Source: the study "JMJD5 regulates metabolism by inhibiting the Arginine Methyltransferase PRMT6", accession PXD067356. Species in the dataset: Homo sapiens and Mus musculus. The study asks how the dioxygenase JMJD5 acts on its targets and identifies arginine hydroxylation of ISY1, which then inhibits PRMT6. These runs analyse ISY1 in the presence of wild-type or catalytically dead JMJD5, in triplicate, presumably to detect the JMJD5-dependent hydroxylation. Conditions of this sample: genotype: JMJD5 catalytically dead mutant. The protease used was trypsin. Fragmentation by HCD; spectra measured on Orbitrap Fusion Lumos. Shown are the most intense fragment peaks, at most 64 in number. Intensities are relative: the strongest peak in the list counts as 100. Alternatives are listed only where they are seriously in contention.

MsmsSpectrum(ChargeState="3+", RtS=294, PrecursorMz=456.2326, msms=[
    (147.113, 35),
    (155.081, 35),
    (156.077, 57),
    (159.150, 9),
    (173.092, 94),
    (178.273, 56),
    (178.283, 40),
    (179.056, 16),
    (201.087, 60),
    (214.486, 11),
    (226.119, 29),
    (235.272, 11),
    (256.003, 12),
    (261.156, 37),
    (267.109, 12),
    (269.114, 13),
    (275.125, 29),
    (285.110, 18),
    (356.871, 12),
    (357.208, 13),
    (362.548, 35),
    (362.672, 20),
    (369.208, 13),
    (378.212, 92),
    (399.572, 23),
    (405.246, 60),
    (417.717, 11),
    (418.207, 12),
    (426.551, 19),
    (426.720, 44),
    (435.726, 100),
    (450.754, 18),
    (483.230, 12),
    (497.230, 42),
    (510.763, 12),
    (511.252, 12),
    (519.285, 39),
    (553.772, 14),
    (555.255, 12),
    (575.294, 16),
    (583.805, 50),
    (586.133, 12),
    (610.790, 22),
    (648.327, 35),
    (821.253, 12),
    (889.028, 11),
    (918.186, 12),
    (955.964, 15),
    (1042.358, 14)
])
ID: AEEHQRQNINK, probability 0.99
Mods: none
Formula: C55H91N21O20
Precursor error: +0.8 ppm
Intensity explained: 41%
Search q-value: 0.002
From protein: Protein Wiz (WIZ, O95785)
Position in protein: 1524-1534
Residues whose order the peaks leave open: Q5-N8
Fragment matches: 173.092 a2; 378.212 y6-NH3^2; 201.087 b2; 583.805 y9^2; 497.230 b8^2; 519.285 y8^2; 261.156 y2; 648.327 y10^2; 147.113 y1; 610.790 b10^2; 450.754 y7^2; 575.294 y9-NH3^2; 553.772 b9^2; 267.109 internal EH